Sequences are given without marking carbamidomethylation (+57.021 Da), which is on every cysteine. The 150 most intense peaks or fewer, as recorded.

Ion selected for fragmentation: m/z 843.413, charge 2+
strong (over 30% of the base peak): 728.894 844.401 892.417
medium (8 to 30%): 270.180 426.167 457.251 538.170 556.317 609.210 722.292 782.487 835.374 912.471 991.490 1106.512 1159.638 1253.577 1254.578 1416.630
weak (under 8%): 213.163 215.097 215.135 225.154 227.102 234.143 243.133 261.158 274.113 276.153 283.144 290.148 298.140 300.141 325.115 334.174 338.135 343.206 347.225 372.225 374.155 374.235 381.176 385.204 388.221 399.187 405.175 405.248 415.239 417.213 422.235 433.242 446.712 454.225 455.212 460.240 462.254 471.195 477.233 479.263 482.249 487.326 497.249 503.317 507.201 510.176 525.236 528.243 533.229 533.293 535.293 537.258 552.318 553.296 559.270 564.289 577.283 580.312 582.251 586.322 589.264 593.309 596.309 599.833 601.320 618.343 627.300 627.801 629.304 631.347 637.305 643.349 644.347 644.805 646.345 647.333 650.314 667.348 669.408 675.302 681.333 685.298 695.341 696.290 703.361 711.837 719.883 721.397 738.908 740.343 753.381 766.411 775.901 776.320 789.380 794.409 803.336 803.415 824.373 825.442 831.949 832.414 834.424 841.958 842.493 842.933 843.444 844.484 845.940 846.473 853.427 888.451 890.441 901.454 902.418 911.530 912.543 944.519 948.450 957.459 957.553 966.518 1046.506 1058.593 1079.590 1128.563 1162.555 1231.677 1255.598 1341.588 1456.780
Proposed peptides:
1) GLVYFDVPVYQDDR [high, 99%]
PTMs: none
Elemental formula: C78H112N18O24
Theoretical neutral mass: 1684.8097 Da
Explained intensity: 32%
Bond coverage: 9 of 13
Residues the ladder does not order: G1-V3, P8-V9, D13-R14
Fragment matches:
| m/z | ion |
|---|---|
| 290.148 | y2 |
| 405.175 | y3 |
| 533.229 | y4 |
| 696.290 | y5 |
| 892.417 | y7 |
| 446.712 | y7++ |
| 991.490 | y8 |
| 1106.512 | y9 |
| 1253.577 | y10 |
| 627.300 | y10++ |
| 1416.630 | y11 |
| 270.180 | b3 |
| 433.242 | b4 |
| 580.312 | b5 |
| 695.341 | b6 |
| 794.409 | b7 |
| 415.239 | b4-H2O |
| 405.248 | a4 |
| 552.318 | a5 |
| 667.348 | a6 |
| 766.411 | a7 |
| 426.167 | int YFD |
| 525.236 | int VYFD |
| 627.801 | y10++ M+1 |
| 1254.578 | y10 M+1 |
Likely interfering peptide: VEPEATFEILVNPAR (2+, m/z 842.95): y3 343.206, b4 455.212, y4 457.251, y5 556.317, y6 669.408, y7 782.487, y8 911.530, y9 1058.593, y13 1456.780

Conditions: Material from Arabidopsis thaliana was analysed. Recorded for this sample: extract: IgG bead affinity purification, in-gel tryptic digest. Proteins were cut into peptides with trypsin. The mass spectrometer used for acquisition was maXis.